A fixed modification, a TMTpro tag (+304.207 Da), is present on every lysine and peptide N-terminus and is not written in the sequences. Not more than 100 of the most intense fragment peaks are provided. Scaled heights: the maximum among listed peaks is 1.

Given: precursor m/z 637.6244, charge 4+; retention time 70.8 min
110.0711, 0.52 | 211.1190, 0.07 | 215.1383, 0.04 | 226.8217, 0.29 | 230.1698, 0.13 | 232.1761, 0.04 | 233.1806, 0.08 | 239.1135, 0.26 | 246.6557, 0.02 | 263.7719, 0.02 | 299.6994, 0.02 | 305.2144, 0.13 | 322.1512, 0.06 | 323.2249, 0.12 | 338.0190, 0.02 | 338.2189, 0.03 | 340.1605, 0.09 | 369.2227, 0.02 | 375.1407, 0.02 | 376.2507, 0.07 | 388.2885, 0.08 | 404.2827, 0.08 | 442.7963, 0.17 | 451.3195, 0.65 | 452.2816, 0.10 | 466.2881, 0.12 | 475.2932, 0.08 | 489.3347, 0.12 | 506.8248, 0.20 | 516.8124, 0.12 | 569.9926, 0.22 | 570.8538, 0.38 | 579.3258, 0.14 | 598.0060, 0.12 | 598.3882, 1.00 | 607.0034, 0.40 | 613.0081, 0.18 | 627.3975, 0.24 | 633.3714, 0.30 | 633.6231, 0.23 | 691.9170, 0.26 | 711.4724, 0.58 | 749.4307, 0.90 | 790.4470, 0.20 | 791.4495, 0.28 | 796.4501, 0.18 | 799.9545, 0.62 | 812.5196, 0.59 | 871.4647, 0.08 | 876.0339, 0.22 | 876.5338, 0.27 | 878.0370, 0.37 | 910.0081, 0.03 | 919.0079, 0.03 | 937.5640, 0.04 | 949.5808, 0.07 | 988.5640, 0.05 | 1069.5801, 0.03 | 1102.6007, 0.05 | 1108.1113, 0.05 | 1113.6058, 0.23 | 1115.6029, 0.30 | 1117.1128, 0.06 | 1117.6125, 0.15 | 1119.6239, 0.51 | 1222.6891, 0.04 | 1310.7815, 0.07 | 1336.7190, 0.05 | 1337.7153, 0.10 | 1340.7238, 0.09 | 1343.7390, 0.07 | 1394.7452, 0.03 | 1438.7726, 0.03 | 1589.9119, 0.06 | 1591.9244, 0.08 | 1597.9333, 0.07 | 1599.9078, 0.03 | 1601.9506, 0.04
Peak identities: 598.3882 -> y2+; 749.4307 -> b7++; 451.3195 -> y1+; 799.9545 -> b8++; 812.5196 -> y4+; 711.4724 -> y3+; 110.0711 -> Imm-H; 570.8538 -> b4++; 633.3714 -> parent-NH3++++; 791.4495 -> b8-NH3++; 239.1135 -> int(TH); 691.9170 -> b6++; 627.3975 -> b5++; 633.6231 -> parent-NH3++++ isotope; 506.8248 -> b3++; 613.0081 -> b10+++; 442.7963 -> b2++; 579.3258 -> b9+++; 305.2144 -> whole tag; 516.8124 -> y6-H2O++; 466.2881 -> y5-H2O++; 452.2816 -> b1+; 340.1605 -> int(THT); 475.2932 -> y5++; 949.5808 -> y5+; 211.1190 -> int(TH-CO); 322.1512 -> int(THT-H2O); 215.1383 -> int(TL); 910.0081 -> b10-H2O++; 919.0079 -> b10++; 299.6994 -> y2++
Peptide call: FKQQLEDTHTLFK
Reliability: almost certain, 99%
Mods: only the fixed ones; Molecular formula: C99[13C]21H190N22[15N]6O31; Theoretical neutral mass: 2546.4678 Da; Bond coverage: 12 of 12; Protein match: SohB protein, peptidase U7 family (sohB, Q6ML34); Stretches of unproven order: none

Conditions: Sampled organism(s): Bdellovibrio bacteriovorus HD100. Experimental condition: strain: HD100 and K-12 MG1655; material: cell pellet; genotype: wild type; medium: Ca/HEPES buffer. Digestion was done with trypsin. Spectra from Orbitrap Fusion Lumos.